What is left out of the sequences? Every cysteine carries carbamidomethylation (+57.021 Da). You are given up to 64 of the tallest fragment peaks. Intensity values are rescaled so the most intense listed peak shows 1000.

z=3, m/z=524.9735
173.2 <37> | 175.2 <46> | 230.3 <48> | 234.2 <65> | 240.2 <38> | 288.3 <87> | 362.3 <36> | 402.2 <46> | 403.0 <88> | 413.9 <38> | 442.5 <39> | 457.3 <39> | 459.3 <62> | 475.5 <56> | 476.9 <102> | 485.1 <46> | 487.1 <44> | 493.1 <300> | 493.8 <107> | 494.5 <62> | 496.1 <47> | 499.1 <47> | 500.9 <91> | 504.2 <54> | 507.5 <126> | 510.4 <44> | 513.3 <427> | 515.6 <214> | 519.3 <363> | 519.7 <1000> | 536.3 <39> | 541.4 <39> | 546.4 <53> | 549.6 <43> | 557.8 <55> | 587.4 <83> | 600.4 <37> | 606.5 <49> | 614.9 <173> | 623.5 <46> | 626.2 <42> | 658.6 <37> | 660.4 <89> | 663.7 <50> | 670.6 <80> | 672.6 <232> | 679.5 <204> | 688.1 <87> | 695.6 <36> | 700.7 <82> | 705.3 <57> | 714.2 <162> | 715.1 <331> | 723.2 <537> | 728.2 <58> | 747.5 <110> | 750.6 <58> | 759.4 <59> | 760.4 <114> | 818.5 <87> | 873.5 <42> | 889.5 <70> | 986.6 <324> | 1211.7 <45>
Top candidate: KTTQKPAASNALKSK - almost certain
Modified residues: none
Chemical formula: C67H121N21O22
Intensity explained: 36%
Cleavages seen: 12 of 14
Source protein: Activator of 90 kDa heat shock protein ATPase homolog 1 (AHSA1, A0A6J0TR72)
Residues: 187-201
Species: Pogona vitticeps
Order not shown by the fragments: T3-Q4, S14-K15
Explained peaks:
723.2,y14²⁺
519.3,precursor-H2O³⁺
986.6,y10
672.6,y13²⁺
714.2,b14²⁺ or y14-H2O²⁺
747.5,y7
493.8,y10²⁺
660.4,y6
818.5,y8
587.4,b5
670.6,b13²⁺
889.5,y9
234.2,y2
459.3,b4
475.5,y4
557.8,y11²⁺
546.4,y5
606.5,b12²⁺
1211.7,b12
413.9,b8²⁺
362.3,y3

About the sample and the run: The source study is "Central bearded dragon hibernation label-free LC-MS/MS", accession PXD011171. The sample derives from Pogona vitticeps. The peptides result from digestion with trypsin. Note that the instrument was Orbitrap Fusion Lumos. Low-resolution MS/MS; allow 0.5 m/z on fragment masses.